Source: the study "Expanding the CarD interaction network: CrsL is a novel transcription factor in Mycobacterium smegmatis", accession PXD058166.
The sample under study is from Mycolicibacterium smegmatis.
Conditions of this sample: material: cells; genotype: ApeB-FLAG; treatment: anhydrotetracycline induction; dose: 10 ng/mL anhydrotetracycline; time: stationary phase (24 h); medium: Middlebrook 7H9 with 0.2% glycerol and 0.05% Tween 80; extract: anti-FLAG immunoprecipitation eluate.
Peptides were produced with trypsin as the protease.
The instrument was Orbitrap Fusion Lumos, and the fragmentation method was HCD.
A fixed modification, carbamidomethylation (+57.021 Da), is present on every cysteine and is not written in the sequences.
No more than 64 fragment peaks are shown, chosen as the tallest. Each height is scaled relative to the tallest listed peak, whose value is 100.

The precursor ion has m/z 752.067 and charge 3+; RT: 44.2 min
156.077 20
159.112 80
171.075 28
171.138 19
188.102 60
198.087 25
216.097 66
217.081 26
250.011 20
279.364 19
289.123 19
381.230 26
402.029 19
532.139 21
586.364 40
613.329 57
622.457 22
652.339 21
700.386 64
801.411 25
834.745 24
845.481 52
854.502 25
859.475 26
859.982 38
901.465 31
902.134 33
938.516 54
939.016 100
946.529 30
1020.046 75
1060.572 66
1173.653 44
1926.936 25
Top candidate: NTYGTGNFLLLNTGTTPVRSK
Est. probability: 0.90
Modified residues: none
Calculated mass: 2253.1753 Da
Share of listed intensity explained: 52%
Cleavages seen: 8 of 20
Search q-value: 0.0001
From protein: Glycerol kinase (glpK, I7FVN6)
Residues: 266-286
Protein's organism: Mycolicibacterium smegmatis
Measured neutral mass: 2253.179 Da
Explained peaks:
586.364 → y5
845.481 → y8
946.529 → y9
1060.572 → y10
1173.653 → y11
859.475 → y16++
938.516 → y18++
1020.046 → y19++
216.097 → b2
198.087 → b2-H2O
188.102 → a2
859.982 → y16++ isotope
939.016 → y18++ isotope